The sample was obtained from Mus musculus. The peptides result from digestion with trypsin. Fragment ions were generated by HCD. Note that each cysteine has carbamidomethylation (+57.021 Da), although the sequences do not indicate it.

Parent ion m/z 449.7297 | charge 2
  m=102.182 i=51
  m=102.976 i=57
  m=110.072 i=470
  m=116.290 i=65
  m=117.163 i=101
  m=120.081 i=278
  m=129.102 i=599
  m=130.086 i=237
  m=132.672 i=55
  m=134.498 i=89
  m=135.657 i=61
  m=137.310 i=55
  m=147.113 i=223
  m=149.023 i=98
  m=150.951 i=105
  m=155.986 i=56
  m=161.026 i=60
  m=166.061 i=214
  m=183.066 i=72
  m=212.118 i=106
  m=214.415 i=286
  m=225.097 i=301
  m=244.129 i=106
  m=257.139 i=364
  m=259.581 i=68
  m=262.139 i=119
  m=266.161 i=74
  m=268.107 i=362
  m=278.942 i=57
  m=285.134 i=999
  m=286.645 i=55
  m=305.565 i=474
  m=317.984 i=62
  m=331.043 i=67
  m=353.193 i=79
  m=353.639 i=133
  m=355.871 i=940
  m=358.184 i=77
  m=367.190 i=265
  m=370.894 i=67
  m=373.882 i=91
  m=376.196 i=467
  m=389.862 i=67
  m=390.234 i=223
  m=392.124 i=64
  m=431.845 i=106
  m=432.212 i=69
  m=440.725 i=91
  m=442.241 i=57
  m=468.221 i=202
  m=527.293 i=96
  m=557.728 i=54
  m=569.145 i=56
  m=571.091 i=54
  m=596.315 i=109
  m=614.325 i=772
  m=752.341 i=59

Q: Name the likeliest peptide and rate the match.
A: FHSHKDK
Conf.: near certain

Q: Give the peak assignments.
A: 147.11 is y1 | 262.14 is y2 | 390.23 is y3 | 527.29 is y4 | 614.33 is y5 | 376.20 is y6^2+ | 285.13 is b2 | 752.34 is b6 | 129.10 is y1-H2O | 130.09 is y1-NH3 | 244.13 is y2-H2O | 596.32 is y5-H2O | 367.19 is y6-H2O^2+ | 257.14 is a2 | 440.73 is p-H2O^2+ | 225.10 is internal HS | 266.16 is internal HK | 353.19 is internal SHK | 468.22 is internal SHKD | 110.07 is Imm-H | 120.08 is Imm-F

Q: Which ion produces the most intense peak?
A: The ion b2 gives the peak at m/z 285.134; it corresponds to the first 2 residues (FH), charge 1+.

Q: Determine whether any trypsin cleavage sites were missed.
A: Uncut after K5; total 1.

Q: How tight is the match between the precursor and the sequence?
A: With a calculated m/z of 449.7301, the error comes to -0.9 ppm.

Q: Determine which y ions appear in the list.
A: y1, y2, y3, y4, y5 and y6.